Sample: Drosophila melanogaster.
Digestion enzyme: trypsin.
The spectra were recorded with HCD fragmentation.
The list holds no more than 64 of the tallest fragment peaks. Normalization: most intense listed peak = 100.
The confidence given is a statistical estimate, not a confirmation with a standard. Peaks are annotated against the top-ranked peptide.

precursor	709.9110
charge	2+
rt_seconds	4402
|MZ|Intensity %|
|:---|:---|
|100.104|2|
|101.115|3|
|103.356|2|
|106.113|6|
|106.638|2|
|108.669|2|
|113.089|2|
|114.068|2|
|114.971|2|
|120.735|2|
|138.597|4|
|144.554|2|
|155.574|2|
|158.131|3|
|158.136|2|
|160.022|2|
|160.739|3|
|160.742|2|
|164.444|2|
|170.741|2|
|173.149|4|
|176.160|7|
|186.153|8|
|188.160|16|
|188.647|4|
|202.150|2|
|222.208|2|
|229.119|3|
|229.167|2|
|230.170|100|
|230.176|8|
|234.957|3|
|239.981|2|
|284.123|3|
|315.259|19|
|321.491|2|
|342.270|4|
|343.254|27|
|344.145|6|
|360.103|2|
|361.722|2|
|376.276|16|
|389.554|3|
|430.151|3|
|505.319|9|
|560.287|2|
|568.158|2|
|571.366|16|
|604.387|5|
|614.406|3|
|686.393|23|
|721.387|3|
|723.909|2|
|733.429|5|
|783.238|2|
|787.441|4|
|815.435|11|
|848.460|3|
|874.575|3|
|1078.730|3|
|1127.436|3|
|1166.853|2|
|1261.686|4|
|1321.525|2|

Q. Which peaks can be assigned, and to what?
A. y1 +K[TMT6plex] (376.276), y2 +E (505.319), y3 +V (604.387), y4 +E (733.429), y5 +D (848.460), b1 +[TMT6plex]-L (343.254), b3 +LD (571.366), b4 +D (686.393), b5 +E (815.435), a1 (315.259), a5 (787.441), internal LDD (344.145), internal DDE (360.103), tag ion (230.170)

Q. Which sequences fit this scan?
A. [TMT6plex]-LLDDEVEK[TMT6plex]
ID confidence: secure, 99%
Close rivals: n/a

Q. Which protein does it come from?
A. QKR58E-1 (qkr58E-1, O44435), residues 82 to 89.